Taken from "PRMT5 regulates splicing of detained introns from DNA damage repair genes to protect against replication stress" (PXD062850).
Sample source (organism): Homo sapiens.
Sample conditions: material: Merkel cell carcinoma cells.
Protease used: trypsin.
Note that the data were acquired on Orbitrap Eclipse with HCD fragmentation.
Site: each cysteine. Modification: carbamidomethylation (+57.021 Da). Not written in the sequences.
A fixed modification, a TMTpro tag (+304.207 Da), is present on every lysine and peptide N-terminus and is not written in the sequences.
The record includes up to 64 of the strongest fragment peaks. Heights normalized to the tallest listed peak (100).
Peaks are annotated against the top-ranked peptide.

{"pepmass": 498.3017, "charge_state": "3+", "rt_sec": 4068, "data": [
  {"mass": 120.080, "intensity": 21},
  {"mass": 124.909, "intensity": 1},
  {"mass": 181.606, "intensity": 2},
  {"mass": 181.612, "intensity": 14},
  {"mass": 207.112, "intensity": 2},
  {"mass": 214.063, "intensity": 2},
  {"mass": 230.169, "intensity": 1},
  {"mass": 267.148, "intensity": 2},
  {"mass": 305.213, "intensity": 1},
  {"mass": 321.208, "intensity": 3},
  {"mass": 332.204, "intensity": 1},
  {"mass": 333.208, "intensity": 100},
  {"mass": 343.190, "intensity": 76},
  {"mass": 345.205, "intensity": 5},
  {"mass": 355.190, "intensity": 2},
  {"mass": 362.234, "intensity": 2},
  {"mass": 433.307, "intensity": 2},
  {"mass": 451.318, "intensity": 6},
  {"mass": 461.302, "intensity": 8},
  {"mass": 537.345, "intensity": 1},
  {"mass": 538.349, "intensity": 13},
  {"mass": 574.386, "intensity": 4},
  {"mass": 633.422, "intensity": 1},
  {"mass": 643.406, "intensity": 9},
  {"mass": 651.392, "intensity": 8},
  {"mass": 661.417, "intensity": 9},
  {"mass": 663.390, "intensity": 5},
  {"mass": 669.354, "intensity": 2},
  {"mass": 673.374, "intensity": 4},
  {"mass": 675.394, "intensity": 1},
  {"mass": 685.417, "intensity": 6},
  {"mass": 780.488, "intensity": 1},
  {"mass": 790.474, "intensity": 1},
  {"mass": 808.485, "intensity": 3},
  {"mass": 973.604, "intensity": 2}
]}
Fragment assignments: y1+ +K 451.318, y2+ +S 538.349, y3+ +F 685.417, b1+ +G 362.234, b2+ +V 461.302, b3+ +L 574.386, b4+ +S 661.417, b5+ +F 808.485, b4-H2O+ 643.406, b5-H2O+ 790.474, a2+ 433.307, a4+ 633.422, a5+ 780.488, F immonium 120.080, intact tag 305.213
What it could be:
  GVLSFFSK | fairly confident, 90%
Modifications: only the fixed ones | Elemental formula: C59[13C]14H115N11[15N]4O17 | Bonds covered: 7 of 7 | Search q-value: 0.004